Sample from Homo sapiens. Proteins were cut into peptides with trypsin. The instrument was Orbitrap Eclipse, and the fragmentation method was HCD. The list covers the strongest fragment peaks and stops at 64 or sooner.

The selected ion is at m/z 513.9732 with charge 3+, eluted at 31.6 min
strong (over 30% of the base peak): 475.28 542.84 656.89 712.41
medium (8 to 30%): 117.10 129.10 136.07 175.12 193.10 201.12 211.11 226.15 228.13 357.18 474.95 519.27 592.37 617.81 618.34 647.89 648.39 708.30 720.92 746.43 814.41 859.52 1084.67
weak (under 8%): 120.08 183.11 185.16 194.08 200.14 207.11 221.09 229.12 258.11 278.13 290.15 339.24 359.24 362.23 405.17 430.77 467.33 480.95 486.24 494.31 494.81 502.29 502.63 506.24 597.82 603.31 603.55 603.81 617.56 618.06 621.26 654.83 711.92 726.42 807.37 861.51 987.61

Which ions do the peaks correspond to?
y1 175.12, y3 359.24, y4 519.27, y5 618.34, y6 746.43, y7 859.52, y8 987.61, y8(2+) 494.31, y9 1084.67, y9(2+) 542.84, y10(2+) 592.37, y11(2+) 656.89, y12(2+) 720.92, y12(3+) 480.95, b2 228.13, b3 357.18, y11-H2O(2+) 647.89, y12-H2O(2+) 711.92, y12-NH3(2+) 712.41, b2-NH3 211.11, a2 200.14, internal PK 226.15, internal QE 258.11, internal PKL 339.24, internal PKLK 467.33, y8(2+) isotope 494.81, y11-H2O(2+) isotope 648.39

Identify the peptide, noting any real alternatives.
VQEVPKLKVC[+57.0215]ALR
Match probability: 99%